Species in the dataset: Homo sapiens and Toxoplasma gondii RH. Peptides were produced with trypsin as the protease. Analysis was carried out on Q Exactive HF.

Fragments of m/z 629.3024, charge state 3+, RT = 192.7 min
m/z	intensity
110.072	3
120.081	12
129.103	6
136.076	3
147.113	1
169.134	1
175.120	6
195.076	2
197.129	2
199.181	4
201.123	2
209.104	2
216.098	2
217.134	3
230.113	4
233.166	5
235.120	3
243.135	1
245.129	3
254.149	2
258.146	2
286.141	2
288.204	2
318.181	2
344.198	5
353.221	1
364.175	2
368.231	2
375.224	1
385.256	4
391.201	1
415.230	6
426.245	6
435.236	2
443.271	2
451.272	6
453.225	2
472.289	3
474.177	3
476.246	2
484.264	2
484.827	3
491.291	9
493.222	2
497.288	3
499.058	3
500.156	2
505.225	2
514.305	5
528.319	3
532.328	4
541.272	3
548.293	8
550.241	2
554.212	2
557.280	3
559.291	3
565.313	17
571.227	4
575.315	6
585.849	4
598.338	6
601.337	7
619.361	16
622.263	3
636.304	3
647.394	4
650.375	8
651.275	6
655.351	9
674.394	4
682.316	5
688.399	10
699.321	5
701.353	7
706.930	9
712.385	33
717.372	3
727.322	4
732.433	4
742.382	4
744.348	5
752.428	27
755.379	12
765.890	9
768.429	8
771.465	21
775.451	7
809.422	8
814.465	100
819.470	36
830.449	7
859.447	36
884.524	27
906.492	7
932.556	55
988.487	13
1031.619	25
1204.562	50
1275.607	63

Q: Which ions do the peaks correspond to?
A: {"y1": 175.12, "y2": 288.20, "y3": 451.27, "y4": 565.31, "y5": 712.39, "y6": 859.45, "y7": 988.49, "y9": 1204.56, "y10": 1275.61, "b2": 230.11, "y4-NH3": 548.29, "b9-H2O^2": 505.23, "internal NYL": 391.20, "internal FPHA": 453.23, "internal PHASEE": 651.28, "immonium H": 110.07, "immonium F": 120.08, "immonium Y": 136.08}

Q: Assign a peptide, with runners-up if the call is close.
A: TQFPHASEEFFNYLR
Est. probability: 0.99
Next best: none

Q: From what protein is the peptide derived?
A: Nicotinate phosphoribosyltransferase (BN1205_039850, B6KP60, Toxoplasma gondii), residues 106 to 120.

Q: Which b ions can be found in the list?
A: b2.